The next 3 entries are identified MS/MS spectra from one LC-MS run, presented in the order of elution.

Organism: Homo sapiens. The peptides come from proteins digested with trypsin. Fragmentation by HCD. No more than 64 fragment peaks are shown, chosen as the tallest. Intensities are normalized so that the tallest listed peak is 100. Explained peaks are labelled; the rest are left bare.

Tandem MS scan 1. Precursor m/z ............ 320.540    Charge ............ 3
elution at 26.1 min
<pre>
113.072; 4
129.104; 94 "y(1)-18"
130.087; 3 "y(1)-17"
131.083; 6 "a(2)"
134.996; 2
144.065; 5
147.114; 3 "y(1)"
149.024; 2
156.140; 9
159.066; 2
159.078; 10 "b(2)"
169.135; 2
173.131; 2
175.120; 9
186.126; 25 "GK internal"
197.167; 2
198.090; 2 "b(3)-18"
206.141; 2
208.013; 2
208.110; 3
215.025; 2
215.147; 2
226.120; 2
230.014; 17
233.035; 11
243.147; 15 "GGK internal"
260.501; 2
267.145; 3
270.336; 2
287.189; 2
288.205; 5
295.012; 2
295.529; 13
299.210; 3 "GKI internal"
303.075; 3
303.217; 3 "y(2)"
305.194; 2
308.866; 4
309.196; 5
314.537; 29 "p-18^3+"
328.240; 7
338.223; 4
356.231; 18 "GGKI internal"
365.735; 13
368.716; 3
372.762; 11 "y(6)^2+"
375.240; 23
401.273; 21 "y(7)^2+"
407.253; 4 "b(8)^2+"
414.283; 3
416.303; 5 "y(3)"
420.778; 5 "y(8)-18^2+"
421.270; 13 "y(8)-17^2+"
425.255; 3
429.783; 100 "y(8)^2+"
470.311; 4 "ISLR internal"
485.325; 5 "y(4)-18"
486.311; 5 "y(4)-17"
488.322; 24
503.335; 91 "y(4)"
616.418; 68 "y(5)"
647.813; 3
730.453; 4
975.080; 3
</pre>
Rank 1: TGGKISLRK - almost certain
Neutral mass: 958.598 Da

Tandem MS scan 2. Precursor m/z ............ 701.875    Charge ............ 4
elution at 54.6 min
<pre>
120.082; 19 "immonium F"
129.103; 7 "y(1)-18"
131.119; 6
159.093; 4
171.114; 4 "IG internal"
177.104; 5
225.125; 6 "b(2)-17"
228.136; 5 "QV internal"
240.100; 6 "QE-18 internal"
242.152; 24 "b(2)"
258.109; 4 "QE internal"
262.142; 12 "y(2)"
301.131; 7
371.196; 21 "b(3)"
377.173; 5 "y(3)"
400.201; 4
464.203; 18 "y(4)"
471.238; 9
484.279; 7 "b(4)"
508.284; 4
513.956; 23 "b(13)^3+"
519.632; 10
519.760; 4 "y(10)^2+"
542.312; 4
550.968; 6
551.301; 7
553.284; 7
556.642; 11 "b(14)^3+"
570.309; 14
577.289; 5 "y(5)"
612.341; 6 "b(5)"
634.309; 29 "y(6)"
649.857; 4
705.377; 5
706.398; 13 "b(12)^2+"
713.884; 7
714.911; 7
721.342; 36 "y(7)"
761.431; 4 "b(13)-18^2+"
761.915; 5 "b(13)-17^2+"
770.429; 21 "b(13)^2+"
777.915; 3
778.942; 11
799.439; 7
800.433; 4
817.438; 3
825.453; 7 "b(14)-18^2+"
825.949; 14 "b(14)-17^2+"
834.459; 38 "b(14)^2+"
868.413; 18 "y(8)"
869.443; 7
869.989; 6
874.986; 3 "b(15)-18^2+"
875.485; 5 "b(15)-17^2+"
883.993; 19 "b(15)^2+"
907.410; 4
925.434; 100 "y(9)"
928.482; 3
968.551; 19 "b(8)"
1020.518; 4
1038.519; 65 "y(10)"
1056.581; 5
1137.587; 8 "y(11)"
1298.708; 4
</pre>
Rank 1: LQEIQKEVKSVEQQVIGFSGLSDDK - almost certain
Neutral mass: 2803.471 Da

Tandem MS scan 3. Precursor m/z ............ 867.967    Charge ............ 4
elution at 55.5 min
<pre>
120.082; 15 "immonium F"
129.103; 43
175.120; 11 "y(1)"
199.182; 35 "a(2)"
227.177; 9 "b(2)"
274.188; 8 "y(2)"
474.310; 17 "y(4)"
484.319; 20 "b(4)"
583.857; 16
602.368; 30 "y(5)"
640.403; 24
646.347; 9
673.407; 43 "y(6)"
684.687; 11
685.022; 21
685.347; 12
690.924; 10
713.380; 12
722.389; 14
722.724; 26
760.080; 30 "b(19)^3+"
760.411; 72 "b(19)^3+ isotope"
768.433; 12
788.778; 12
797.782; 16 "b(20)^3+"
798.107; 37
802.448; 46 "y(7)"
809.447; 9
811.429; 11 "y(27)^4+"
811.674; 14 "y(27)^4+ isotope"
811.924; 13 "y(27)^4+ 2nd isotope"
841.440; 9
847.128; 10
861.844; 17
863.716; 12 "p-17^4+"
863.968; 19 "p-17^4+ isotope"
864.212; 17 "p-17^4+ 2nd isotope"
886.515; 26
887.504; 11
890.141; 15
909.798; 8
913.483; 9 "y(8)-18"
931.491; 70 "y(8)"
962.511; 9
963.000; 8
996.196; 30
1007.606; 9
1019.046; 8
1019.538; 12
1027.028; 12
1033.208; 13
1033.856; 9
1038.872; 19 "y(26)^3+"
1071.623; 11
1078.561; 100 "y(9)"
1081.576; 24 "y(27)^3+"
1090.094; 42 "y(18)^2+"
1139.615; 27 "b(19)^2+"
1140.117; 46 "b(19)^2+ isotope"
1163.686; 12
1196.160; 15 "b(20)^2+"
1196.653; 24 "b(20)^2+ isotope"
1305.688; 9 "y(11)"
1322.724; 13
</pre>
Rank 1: LLKELEQNANHPHRIEIQNIFEEAQSLVR - almost certain
Neutral mass: 3467.839 Da